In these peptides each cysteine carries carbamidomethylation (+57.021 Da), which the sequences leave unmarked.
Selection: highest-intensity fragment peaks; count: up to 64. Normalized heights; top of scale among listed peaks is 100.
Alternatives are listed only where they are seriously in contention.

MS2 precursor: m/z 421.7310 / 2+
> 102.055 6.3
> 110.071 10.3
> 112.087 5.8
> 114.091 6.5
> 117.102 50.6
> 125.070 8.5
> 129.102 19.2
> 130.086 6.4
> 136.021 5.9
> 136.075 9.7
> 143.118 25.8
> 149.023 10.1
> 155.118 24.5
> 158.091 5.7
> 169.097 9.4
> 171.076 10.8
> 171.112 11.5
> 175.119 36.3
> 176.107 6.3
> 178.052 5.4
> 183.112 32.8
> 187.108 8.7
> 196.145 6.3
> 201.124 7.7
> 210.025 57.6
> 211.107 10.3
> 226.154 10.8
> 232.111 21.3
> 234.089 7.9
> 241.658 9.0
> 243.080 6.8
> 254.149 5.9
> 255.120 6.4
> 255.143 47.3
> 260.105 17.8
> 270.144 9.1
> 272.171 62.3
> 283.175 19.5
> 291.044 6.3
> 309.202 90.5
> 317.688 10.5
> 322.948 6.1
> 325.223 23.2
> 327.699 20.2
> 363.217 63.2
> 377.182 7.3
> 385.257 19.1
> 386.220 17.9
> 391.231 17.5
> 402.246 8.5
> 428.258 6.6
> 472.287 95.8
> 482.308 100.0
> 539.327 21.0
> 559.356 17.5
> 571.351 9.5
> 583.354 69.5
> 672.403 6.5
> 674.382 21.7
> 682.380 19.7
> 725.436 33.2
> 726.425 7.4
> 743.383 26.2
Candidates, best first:
* VCTPLPR: 99%
Elemental formula: C36H63N11O10S | Calculated mass: 841.4480 Da | Matched intensity: 33% | Cleavages seen: 6 of 6 | Neutral mass: 841.447 Da
Marked peaks: y1 +R = 175.12; y2 +P = 272.17; y3 +L = 385.26; y4 +P = 482.31; y4++ = 241.66; y5 +T = 583.35; y6 +C = 743.38; b2 +VC = 260.11; y1-NH3 = 158.09; y2-NH3 = 255.14; y5-H2O++ = 283.18; a2 = 232.11; immonium R-NH3 = 112.09

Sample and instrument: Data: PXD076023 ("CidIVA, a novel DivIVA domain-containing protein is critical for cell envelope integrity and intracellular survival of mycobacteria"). The study examines the function of DivIVA-domain proteins of Mycobacterium smegmatis, here the interaction partners of Msm5083 in lipid biogenesis. Anti-FLAG immunoprecipitates from a strain expressing 3XFLAG-tagged Msm5083 and from a control strain carrying the empty 3XFLAG vector, both grown 12 h, were compared in four biological replicates each. Recorded for this sample: organism: Mycobacterium smegmatis; material: cell lysate immunoprecipitate; treatment: anti-FLAG pull-down; time: 12 h growth. Peptides were generated by digestion with trypsin. Mass spectrometer orbitrap, fragmentation HCD.